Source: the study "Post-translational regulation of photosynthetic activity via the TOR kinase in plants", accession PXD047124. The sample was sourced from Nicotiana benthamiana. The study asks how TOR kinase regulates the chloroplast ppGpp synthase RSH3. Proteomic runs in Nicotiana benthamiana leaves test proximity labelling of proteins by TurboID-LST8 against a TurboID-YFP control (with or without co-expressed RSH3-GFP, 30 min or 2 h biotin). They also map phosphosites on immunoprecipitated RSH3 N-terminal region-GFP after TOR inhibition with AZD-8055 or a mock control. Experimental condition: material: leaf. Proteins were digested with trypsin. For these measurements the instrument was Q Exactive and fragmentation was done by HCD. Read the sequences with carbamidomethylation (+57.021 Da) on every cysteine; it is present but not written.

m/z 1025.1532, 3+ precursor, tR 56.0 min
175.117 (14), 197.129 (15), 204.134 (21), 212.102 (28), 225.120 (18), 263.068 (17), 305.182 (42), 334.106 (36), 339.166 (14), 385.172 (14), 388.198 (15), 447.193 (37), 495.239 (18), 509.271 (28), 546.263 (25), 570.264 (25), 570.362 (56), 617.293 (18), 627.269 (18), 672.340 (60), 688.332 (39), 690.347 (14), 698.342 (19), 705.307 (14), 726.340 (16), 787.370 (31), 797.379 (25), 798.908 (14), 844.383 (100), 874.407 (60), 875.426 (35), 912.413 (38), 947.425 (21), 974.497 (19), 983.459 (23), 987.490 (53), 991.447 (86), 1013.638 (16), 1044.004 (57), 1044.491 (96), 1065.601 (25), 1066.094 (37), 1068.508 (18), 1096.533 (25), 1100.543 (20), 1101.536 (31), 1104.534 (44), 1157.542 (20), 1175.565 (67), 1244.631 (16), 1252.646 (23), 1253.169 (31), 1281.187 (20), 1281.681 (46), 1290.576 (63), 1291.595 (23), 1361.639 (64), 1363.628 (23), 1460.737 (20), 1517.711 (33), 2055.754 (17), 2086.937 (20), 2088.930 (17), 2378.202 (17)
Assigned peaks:
204.134,y2
305.182,y3
509.271,y5
672.340,y6
787.370,y7
844.383,y8
991.447,y9
1104.534,y10
1175.565,y11
1290.576,y12
1361.639,y13
1517.711,y15
2086.937,y21
1044.004,y21(2+)
1100.543,y22(2+)
263.068,b2
334.106,b3
447.193,b4
546.263,b5
617.293,b6
688.332,b7
874.407,b8
987.490,b9
385.172,y7-18(2+)
1157.542,y11-18
Proposed peptides:
1. M(ox)DALVAAWLPGTEGQGVADALFGDYGFTGK: 90%
Mods: oxidation on M1
Chemical formula: C139H205N33O44S
Precursor mass error: -5.2 ppm
Matched intensity: 52%
Cleavages seen: 20 of 29
Residues whose order the peaks leave open: M1-D2, P10-Q15, G16-V17, G26-F27, G29-K30